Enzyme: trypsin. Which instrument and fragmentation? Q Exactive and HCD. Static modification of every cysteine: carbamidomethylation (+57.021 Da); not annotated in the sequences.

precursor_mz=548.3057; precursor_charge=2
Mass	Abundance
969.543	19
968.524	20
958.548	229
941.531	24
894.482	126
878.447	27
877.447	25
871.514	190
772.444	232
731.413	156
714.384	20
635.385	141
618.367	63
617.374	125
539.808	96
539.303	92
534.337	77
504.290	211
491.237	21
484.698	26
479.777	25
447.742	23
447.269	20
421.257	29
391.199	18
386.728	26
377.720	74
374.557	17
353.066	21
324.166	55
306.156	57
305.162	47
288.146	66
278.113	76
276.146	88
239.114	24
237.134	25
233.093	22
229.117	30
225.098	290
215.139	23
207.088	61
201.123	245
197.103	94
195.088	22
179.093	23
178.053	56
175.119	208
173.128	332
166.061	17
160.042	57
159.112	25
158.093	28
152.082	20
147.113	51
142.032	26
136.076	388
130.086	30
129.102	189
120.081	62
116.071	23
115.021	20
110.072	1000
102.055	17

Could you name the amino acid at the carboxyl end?
R = arginine.

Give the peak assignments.
y1 = 175.12; y3 = 421.26; y4 = 534.34; y5 = 635.39; y6 = 772.44; y6^2 = 386.73; y7 = 871.51; y8 = 958.55; y8^2 = 479.78; b2 = 225.10; b3 = 324.17; y1-17 = 158.09; y2-17 = 305.16; y5-18 = 617.37; y5-17 = 618.37; y6-18^2 = 377.72; y8-17 = 941.53; b2-18 = 207.09; b3-18 = 306.16; a2 = 197.10; prec-18^2 = 539.30; TL internal = 215.14; VH internal = 237.13; HT internal = 239.11; immonium H = 110.07; immonium F = 120.08; prec-18^2+i = 539.81

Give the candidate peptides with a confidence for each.
HSVHTLVFR (confidence 99%)

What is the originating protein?
Pleiotropic regulator 1 (PLRG1, O43660), residues 8 to 16.

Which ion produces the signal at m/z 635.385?
The peak at m/z 635.385 is y5: the last 5 residues (TLVFR), charge 1+.

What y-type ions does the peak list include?
y1, y3, y4, y5, y6, y7 and y8.